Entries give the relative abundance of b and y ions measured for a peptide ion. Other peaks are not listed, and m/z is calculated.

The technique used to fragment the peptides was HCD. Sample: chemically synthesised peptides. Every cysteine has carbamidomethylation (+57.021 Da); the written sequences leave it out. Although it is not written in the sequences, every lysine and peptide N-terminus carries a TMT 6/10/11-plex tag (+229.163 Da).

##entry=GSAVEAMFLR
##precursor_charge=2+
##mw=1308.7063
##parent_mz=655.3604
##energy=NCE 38
|m/z|相対強度 %|帰属|
|---:|---:|---:|
|175.119|100|y1|
|287.192|14|b1|
|288.203|9|y2|
|374.224|14|b2|
|435.271|7|y3|
|445.261|26|b3|
|512.268|1|y9^2|
|544.329|29|b4|
|566.312|5|y4|
|637.349|40|y5|
|673.372|66|b5|
|744.409|84|b6|
|766.392|10|y6|
|865.460|8|y7|
|875.449|63|b7|
|936.497|8|y8|
|1022.518|23|b8|
|1023.529|20|y9|
|1135.602|10|b9|

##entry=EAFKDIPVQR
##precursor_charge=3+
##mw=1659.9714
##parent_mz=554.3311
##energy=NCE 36
|m/z|相対強度 %|帰属|
|---:|---:|---:|
|175.119|36|y1|
|303.178|2|y2|
|359.213|10|b1|
|430.250|6|b2|
|467.792|5|b4^2|
|499.299|16|y4|
|525.305|100|b5^2|
|542.837|1|y7^2|
|577.318|3|b3|
|581.847|45|b6^2|
|612.383|47|y5|
|616.372|5|y8^2|
|630.374|14|b7^2|
|651.890|15|y9^2|
|679.908|18|b8^2|
|727.410|5|y6|
|743.937|15|b9^2|
|1049.603|3|b5|

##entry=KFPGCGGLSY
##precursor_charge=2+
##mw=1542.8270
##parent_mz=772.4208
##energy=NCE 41
|m/z|相対強度 %|帰属|
|---:|---:|---:|
|182.081|26|y1|
|269.113|20|y2|
|524.804|32|b5^2|
|553.315|66|b6^2|
|581.826|100|b7^2|
|587.428|64|b1|
|638.368|11|b8^2|
|681.884|5|b9^2|
|734.497|31|b2|
|810.345|14|y8|
|888.571|8|b4|
|957.413|4|y9|
|1048.601|3|b5|
|1105.623|7|b6|
|1162.644|15|b7|

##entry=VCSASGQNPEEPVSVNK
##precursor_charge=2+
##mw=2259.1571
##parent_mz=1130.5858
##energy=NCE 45
|m/z|相対強度 %|帰属|
|---:|---:|---:|
|329.239|100|b1|
|376.276|55|y1|
|489.269|76|b2|
|490.319|65|y2|
|576.301|70|b3|
|589.387|22|y3|
|647.338|60|b4|
|676.419|47|y4|
|734.370|47|b5|
|791.392|32|b6|
|872.540|38|y6|
|919.451|44|b7|
|1001.583|5|y7|
|1033.493|56|b8|
|1227.678|6|y9|
|1259.589|6|b10|
|1388.631|4|b11|

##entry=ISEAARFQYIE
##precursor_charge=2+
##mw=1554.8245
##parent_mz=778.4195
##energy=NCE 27
|m/z|相対強度 %|帰属|
|---:|---:|---:|
|148.060|3|y1|
|261.145|6|y2|
|343.254|21|b1|
|424.208|2|y3|
|429.256|7|b6^2|
|430.286|4|b2|
|502.790|3|b7^2|
|559.329|13|b3|
|566.819|11|b8^2|
|630.366|5|b4|
|648.351|38|b9^2|
|701.403|4|b5|
|704.893|100|b10^2|
|855.436|3|y6|
|857.504|5|b6|
|926.473|5|y7|
|997.510|17|y8|
|1126.553|7|y9|
|1132.631|5|b8|
|1213.585|50|y10|
|1295.695|6|b9|

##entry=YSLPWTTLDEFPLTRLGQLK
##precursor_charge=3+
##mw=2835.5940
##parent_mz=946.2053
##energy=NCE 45
|m/z|相対強度 %|帰属|
|---:|---:|---:|
|376.276|22|y1|
|393.234|59|b1|
|480.266|100|b2|
|489.360|13|y2|
|593.350|55|b3|
|617.418|3|y3|
|627.908|4|y9^2|
|674.440|16|y4|
|690.402|4|b4|
|701.443|4|y10^2|
|765.964|7|y11^2|
|787.524|10|y5|
|876.482|9|b5|
|943.625|2|y6|
|977.529|5|b6|
|1122.633|2|y17^2|
|1254.810|14|y9|
|1401.878|6|y10|
|1530.921|5|y11|
|1645.948|2|y12|

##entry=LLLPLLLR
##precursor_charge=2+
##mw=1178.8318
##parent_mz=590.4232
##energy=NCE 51
|m/z|相対強度 %|帰属|
|---:|---:|---:|
|175.119|80|y1|
|288.203|10|y2|
|306.216|3|y5^2|
|343.254|88|b1|
|401.287|5|y3|
|456.338|100|b2|
|514.371|2|y4|
|569.422|88|b3|
|611.424|12|y5|
|666.475|5|b4|
|724.508|3|y6|
|779.559|5|b5|
|837.592|3|y7|